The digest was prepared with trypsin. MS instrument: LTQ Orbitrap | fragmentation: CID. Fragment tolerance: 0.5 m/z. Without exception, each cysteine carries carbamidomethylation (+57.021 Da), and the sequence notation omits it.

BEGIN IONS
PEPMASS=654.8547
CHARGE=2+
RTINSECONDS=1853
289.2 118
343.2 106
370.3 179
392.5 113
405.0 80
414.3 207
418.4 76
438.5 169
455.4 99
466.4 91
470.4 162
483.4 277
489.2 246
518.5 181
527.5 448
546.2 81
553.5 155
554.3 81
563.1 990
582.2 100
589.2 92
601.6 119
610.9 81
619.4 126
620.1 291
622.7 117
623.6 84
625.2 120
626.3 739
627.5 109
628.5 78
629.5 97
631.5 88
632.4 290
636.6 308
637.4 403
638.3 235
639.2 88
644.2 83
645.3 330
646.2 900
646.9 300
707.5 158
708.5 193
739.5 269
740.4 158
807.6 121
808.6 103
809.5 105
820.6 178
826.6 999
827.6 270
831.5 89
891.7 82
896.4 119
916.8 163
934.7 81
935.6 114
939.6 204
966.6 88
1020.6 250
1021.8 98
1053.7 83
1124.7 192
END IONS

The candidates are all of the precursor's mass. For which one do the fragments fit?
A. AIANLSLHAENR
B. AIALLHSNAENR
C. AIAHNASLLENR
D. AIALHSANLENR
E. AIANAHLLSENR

Which one? A, AIANLSLHAENR.

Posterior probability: 99%
Identified fragments: y2 = 289.2, b4 = 370.3, y7-18^2+ = 405.0, y3 = 418.4, a5 = 455.4, b5-17 = 466.4, y8^2+ = 470.4, b5 = 483.4, y9^2+ = 527.5, y10^2+ = 563.1, y11^2+ = 619.4, y5 = 626.3, precursor-18^2+ = 646.2, y6 = 739.5, y6 M+1 = 740.4, y7-17 = 809.5, b8 = 820.6, y7 = 826.6, y7 M+1 = 827.6, b9 = 891.7, y8 = 939.6, b10 = 1020.6, b10 M+1 = 1021.8, y9 = 1053.7, y10 = 1124.7